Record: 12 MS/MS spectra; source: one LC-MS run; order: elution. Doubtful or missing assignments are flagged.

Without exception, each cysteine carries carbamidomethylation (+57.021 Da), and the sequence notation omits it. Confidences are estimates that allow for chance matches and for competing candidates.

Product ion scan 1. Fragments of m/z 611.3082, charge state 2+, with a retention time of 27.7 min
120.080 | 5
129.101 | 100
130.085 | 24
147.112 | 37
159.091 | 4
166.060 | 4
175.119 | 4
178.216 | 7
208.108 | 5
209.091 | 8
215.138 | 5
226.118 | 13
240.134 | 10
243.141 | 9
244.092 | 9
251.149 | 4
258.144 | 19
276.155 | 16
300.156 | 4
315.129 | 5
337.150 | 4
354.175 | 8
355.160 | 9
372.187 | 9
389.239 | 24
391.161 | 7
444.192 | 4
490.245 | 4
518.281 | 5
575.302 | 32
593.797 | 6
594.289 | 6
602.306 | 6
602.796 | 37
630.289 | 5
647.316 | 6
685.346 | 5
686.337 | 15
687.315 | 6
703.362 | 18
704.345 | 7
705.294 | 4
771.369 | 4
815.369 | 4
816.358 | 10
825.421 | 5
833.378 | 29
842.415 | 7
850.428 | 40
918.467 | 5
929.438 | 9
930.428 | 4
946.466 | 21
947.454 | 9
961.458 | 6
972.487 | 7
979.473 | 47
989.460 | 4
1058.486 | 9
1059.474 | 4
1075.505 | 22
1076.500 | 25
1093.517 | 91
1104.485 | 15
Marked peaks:
147.112 y1 +K
276.155 y2 +E
389.239 y3 +L
518.281 y4 +E
575.302 y5 +G
703.362 y6 +Q
850.428 y7 +F
979.473 y8 +E
490.245 y8^2+
1093.517 y9 +N
243.141 b2 +KN
372.187 b3 +E
647.316 b5 +FQ
833.378 b7 +GE
946.466 b8 +L
1075.505 b9 +E
129.101 y1-H2O
130.085 y1-NH3
258.144 y2-H2O
685.346 y6-H2O
961.458 y8-H2O
1076.500 y9-NH3
226.118 b2-NH3
354.175 b3-H2O
355.160 b3-NH3
630.289 b5-NH3
687.315 b6-NH3
815.369 b7-H2O
816.358 b7-NH3
929.438 b8-NH3
1058.486 b9-NH3
918.467 a8
602.306 prec-H2O^2+
602.796 prec-NH3^2+
244.092 internal-NE
300.156 internal-GEL
315.129 internal-QGE
391.161 internal-NEF
120.080 immonium F
Interpretation: KNEFQGELEK [0.99]

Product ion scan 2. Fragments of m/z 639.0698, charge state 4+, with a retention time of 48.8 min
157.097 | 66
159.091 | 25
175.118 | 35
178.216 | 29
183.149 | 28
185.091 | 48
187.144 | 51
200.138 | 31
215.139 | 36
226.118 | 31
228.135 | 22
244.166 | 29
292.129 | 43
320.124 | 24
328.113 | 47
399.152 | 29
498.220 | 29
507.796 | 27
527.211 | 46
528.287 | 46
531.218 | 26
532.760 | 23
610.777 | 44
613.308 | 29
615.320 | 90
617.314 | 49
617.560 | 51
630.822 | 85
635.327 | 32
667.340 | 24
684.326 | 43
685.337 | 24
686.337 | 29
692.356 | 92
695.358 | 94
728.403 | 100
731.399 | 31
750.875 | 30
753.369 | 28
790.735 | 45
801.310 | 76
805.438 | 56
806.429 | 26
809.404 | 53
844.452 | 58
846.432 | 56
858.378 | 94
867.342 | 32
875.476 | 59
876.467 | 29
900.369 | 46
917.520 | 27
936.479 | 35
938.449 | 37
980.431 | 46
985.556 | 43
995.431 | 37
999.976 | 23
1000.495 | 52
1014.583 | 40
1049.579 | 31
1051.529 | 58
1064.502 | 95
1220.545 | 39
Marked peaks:
175.118 y1 +R
686.337 y5
858.378 y7 +GD
995.431 y8 +H
498.220 y8^2+
1220.545 y10 +PQ
610.777 y10^2+
999.976 y17^2+
617.314 y21^4+
185.091 b2 +SP
528.287 b10-H2O^2+
157.097 a2
617.560 y21^4+ 13C
Interpretation: SPLEKPHNGLLFPQHGDYQYGR [0.90]

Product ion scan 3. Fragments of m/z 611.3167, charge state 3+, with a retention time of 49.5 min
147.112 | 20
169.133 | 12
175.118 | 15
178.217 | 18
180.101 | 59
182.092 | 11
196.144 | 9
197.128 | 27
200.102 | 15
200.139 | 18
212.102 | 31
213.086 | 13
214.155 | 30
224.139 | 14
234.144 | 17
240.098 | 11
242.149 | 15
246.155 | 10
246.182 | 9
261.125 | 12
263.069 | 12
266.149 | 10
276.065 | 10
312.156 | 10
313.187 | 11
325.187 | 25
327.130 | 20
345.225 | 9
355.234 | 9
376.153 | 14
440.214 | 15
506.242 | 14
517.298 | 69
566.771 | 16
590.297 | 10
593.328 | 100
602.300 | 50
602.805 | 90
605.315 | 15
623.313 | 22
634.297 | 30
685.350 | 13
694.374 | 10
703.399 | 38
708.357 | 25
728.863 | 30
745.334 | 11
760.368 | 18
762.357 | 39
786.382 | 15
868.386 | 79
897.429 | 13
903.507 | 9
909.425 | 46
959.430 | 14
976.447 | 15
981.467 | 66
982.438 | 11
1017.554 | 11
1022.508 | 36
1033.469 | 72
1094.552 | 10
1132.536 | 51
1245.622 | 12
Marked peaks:
147.112 y1 +K
234.144 y2 +S
517.298 y5 +PSV
703.399 y7 +SV
903.507 y9 +SL
1017.554 y10 +N
240.098 b2-NH3
605.315 prec-H2O^3+
Interpretation: QQDSDKLNSLSVPSVSK [0.90]
Further peaks fit a co-eluting peptide: IM(ox)DPNIVGSEHYDVAR (3+), giving y1 175.118, y2 246.155, b2 261.125, y3 345.225, b3 376.153, y5 623.313, y6 760.368, y8 976.447, y9 1033.469, y10 1132.536, y11 1245.622

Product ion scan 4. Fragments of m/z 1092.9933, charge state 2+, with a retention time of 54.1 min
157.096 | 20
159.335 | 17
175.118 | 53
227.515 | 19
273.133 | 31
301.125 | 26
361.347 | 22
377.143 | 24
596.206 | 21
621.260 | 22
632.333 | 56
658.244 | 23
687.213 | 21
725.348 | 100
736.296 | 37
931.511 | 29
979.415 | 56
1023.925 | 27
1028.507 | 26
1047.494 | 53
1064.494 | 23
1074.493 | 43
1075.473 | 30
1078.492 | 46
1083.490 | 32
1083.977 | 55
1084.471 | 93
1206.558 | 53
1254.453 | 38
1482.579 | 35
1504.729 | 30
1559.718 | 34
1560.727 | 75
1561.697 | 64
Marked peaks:
175.118 y1 +R
931.511 y7
1206.558 y9 +CD
725.348 y11^2+ +KD
621.260 b5
736.296 b6 +D
979.415 b8 +KD
1254.453 b10 +CD
1482.579 b12 +LD
157.096 a2
1083.977 prec-H2O^2+
1084.471 prec-NH3^2+
Interpretation: SPCYIDKDCDLDIVCRR [0.90]

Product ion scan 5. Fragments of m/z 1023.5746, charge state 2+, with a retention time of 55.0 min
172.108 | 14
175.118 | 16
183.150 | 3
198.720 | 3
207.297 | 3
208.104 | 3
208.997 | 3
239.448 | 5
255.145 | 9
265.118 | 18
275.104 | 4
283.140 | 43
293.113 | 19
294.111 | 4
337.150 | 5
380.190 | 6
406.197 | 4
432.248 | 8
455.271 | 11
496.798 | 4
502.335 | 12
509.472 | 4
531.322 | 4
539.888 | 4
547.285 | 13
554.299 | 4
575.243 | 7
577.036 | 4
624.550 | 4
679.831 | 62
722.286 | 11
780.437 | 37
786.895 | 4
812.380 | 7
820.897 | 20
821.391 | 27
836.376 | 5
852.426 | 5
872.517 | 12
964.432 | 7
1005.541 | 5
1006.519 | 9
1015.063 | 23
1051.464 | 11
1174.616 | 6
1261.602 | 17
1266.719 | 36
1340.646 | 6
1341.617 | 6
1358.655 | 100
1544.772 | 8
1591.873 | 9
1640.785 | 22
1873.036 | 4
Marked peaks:
175.118 y1 +R
502.335 y4 +TLL
872.517 y8
1266.719 y11 +KHE
1591.873 y14 +PLD
455.271 b5
780.437 b8 +PLD
1174.616 b11 +KHE
1015.063 prec-NH3^2+
Interpretation: AAVGRPLDKHEGALETLLR [0.90]
Further peaks fit a co-eluting peptide: EYIPGQPPLSQSSDSSPTR (2+), giving b2 293.113, b3 406.197, y5 547.285, y8 836.376, y9 964.432, y10 1051.464, y12 1261.602, y13 1358.655, y16 1640.785

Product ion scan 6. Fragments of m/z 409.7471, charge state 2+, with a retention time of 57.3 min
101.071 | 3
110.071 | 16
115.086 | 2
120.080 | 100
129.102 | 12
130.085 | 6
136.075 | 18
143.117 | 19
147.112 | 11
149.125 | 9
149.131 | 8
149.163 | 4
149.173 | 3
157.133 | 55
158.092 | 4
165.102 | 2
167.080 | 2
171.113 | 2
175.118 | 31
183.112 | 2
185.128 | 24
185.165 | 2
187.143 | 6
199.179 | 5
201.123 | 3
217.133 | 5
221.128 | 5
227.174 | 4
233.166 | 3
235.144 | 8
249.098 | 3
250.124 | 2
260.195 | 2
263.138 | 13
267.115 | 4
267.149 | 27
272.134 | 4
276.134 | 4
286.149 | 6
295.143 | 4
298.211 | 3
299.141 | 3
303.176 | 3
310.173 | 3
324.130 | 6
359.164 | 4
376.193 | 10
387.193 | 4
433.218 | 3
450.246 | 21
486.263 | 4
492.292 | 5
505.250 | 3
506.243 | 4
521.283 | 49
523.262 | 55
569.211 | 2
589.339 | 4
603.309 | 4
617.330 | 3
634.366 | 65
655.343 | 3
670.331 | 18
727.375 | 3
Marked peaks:
175.118 y1 +R
303.176 y2 +Q
450.246 y3 +F
521.283 y4 +A
634.366 y5 +L
185.128 b2 +AL
298.211 b3 +L
158.092 y1-NH3
286.149 y2-NH3
433.218 y3-NH3
157.133 a2
199.179 internal-LL-CO
227.174 internal-LL
276.134 internal-FQ
101.071 immonium Q
120.080 immonium F
Interpretation: ALLAFQR [0.99]

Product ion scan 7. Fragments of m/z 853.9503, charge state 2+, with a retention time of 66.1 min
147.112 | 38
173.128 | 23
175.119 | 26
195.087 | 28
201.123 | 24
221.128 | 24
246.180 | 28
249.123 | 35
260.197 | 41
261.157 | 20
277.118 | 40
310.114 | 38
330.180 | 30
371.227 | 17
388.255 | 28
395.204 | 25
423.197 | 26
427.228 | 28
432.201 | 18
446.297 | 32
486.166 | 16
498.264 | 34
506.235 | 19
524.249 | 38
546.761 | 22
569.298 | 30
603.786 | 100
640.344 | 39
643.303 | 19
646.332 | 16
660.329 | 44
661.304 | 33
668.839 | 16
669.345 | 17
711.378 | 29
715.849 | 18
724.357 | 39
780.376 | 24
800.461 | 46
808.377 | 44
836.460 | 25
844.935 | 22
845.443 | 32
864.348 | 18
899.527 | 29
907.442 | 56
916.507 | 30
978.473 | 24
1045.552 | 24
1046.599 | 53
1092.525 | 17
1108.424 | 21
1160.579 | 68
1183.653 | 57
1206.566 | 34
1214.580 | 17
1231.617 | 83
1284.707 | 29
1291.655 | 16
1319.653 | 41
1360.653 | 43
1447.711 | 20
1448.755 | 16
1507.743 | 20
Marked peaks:
147.112 y1 +K
260.197 y2 +L
388.255 y3 +Q
800.461 y7
899.527 y8 +V
1046.599 y9 +F
1183.653 y10 +H
1284.707 y11 +T
195.087 b2 +HG
310.114 b3 +D
423.197 b4 +L
524.249 b5 +T
661.304 b6 +H
808.377 b7 +F
907.442 b8 +V
978.473 b9 +A
1092.525 b10 +N
546.761 b10^2+
1206.566 b11 +N
603.786 b11^2+
1319.653 b12 +L
660.329 b12^2+
1447.711 b13 +Q
724.357 b13^2+
371.227 y3-NH3
506.235 b5-H2O
643.303 b6-H2O
715.849 b13-NH3^2+
395.204 a4
780.376 a7
1291.655 a12
844.935 prec-H2O^2+
845.443 prec-NH3^2+
Interpretation: HGDLTHFVANNLQLK [0.99]
Further peaks fit a co-eluting peptide: VTFEADENENITVVK (2+), giving b2 201.123, y2 246.180, y4 446.297, y8 916.507, y9 1045.552, y10 1160.579, y11 1231.617, y12 1360.653

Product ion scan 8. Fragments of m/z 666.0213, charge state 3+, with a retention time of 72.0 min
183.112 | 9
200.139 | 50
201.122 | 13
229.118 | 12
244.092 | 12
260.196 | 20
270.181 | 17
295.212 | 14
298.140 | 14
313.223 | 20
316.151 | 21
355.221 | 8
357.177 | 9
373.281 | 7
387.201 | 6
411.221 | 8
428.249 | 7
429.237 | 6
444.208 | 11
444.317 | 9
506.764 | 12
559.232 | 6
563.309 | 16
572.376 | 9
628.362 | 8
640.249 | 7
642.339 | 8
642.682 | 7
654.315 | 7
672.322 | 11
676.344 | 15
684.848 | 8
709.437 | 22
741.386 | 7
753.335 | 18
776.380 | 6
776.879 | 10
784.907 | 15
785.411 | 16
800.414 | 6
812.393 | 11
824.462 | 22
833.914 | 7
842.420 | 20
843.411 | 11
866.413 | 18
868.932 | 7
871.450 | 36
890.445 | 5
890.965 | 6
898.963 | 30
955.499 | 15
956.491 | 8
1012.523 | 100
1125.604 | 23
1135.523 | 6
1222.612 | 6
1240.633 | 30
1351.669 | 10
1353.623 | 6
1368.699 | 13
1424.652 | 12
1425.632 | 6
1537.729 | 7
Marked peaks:
260.196 y2 +LK
373.281 y3 +L
444.317 y4 +A
572.376 y5 +Q
709.437 y6 +H
355.221 y6^2+
824.462 y7 +D
955.499 y8 +M
1012.523 y9 +G
506.764 y9^2+
1125.604 y10 +I
563.309 y10^2+
1240.633 y11 +D
1368.699 y12 +Q
684.848 y12^2+
741.386 y13^2+ +L
784.907 y14^2+ +S
842.420 y15^2+ +D
898.963 y16^2+ +L
642.339 y17^3+ +K
200.139 b2 +AK
313.223 b3 +L
428.249 b4 +D
628.362 b6 +SL
871.450 b8 +QD
776.879 b14^2+
812.393 b15^2+ +A
868.932 b16^2+ +L
1222.612 y11-H2O
1351.669 y12-NH3
833.914 y15-NH3^2+
890.445 y16-NH3^2+
183.112 b2-NH3
295.212 b3-H2O
411.221 b4-NH3
201.122 internal-SL
229.118 internal-LD
244.092 internal-QD
298.140 internal-LDS-H2O
316.151 internal-LDS
357.177 internal-LQD
444.208 internal-DSLQ
785.411 y14^2+ 13C
Interpretation: AKLDSLQDIGMDHQALLK [0.99]

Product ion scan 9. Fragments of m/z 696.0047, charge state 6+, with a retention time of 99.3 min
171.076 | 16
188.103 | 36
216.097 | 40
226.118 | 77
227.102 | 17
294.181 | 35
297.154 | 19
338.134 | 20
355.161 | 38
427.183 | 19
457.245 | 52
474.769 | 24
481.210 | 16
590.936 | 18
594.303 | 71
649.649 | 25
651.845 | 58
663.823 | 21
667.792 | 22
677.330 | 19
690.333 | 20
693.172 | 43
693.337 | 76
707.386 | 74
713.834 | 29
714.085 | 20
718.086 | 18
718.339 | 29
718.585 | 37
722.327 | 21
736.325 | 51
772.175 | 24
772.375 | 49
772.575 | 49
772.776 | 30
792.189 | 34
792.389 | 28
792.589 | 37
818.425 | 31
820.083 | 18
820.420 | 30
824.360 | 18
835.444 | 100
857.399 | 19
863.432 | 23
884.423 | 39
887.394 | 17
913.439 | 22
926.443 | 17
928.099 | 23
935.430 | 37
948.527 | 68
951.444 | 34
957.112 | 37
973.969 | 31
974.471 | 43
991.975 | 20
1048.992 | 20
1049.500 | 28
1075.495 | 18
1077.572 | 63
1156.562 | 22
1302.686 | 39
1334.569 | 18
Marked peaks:
294.181 y2 +FK
457.245 y3 +Y
594.303 y4 +H
707.386 y5 +L
835.444 y6 +Q
948.527 y7 +L
474.769 y7^2+
1077.572 y8 +E
1302.686 y10 +PQ
651.845 y10^2+
973.969 y16^2+
649.649 y16^3+
820.083 y21^3+
216.097 b2 +NT
824.360 b7
481.210 b8^2+ +H
1334.569 b11 +IME
667.792 b11^2+
736.325 b12^2+ +H
590.936 b15^3+ +LEG
935.430 b16^2+ +V
991.975 b17^2+ +I
1048.992 b18^2+ +N
884.423 b23^3+
928.099 b24^3+ +M
957.112 b25^3+ +S
818.425 y6-NH3
297.154 b3-H2O
188.103 a2
693.172 prec-NH3^6+
226.118 internal-PQ
227.102 internal-PE
355.161 internal-PQE
427.183 internal-PEAE
693.337 prec-NH3^6+ 13C
820.420 y21^3+ 13C
974.471 y16^2+ 13C
1049.500 b18^2+ 13C
Interpretation: NTVHDQEHIMEHLEGVINKPEAEMSPQELQLHYFK [0.99]

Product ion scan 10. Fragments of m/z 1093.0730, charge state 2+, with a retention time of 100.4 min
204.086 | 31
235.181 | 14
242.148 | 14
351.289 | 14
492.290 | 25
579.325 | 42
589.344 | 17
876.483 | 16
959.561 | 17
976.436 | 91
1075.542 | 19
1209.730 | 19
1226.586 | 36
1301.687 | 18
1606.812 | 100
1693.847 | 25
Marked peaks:
976.436 y8
1226.586 y10 +HI
1606.812 y14
1693.847 y15 +S
242.148 b2 +IQ
492.290 b4 +IH
579.325 b5 +S
959.561 b9
Interpretation: IQIHSPLGIHIPLESDMER [0.90]

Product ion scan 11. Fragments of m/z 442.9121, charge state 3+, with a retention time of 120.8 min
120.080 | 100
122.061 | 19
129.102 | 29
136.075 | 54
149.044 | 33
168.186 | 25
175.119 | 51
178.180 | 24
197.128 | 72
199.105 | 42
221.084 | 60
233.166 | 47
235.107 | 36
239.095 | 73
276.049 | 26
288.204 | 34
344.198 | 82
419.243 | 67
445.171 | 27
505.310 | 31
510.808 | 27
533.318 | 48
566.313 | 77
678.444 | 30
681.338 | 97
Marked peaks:
175.119 y1 +R
288.204 y2 +L
419.243 y3 +M
566.313 y4 +F
681.338 y5 +D
120.080 immonium F
Interpretation: GKSFILDFMLR [0.70]; alternatively GKSFLLDFMLR [0.30]

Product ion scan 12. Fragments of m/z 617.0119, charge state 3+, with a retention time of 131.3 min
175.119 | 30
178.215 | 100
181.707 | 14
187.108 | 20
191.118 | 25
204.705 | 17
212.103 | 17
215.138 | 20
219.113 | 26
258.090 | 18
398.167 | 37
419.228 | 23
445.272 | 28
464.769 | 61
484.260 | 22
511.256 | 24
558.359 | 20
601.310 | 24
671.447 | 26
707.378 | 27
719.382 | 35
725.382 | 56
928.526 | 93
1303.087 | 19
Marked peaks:
445.272 y4
558.359 y5 +L
671.447 y6 +L
928.526 y8 +PC
464.769 y8^2+
215.138 b2 +LT
725.382 b7
212.103 internal-PN
258.090 internal-PC
398.167 internal-PNGE
484.260 internal-PCLL
Interpretation: LTLPNGEPVPCLLLANK [0.90]

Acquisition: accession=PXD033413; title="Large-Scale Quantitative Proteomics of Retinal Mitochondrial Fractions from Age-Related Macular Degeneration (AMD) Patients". Source species: Homo sapiens. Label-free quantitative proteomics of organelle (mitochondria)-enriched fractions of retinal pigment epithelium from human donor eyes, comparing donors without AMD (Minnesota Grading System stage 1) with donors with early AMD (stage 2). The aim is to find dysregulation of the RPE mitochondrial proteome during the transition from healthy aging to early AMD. Sample details: material: retinal pigment epithelium, organelle-enriched fraction; clinical group: early AMD (Minnesota Grading System stage 2). Proteins were digested with trypsin. What were the spectra measured on? Orbitrap Fusion Lumos.